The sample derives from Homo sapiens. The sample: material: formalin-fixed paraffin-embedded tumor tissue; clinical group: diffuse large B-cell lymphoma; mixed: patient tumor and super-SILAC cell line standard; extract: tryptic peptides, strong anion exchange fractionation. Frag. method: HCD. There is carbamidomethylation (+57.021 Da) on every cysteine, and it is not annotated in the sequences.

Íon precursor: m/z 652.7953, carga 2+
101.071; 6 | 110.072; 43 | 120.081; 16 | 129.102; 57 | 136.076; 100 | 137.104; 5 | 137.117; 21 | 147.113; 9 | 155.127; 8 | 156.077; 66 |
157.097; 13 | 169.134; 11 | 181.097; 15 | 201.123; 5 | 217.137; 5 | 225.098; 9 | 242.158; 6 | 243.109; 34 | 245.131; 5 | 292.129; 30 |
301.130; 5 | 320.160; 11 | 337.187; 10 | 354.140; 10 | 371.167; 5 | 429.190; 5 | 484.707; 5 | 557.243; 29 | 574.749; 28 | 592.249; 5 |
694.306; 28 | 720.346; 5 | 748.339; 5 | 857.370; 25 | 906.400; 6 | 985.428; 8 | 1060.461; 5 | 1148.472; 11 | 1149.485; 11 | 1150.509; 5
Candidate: GVYQYHWQSH
ID confidence: 0.99
Modifications: none; Elemental formula: C61H77N17O16; Bond coverage: 8 of 9; Order not shown by the fragments: G1-V2
Peak assignments: 101.071 (imm(Q)), 110.072 (imm(H)), 129.102 (a2), 136.076 (imm(Y)), 156.077 (y1), 157.097 (b2), 225.098 (y2-H2O), 243.109 (y2), 292.129 (int YQ), 301.130 (int YH), 320.160 (b3), 354.140 (y3-NH3), 371.167 (y3), 429.190 (y6^2+), 484.707 (y7-NH3^2+), 557.243 (y4), 574.749 (y8^2+), 592.249 (int YQYH), 694.306 (y5), 720.346 (a6), 748.339 (b6), 857.370 (y6), 985.428 (y7)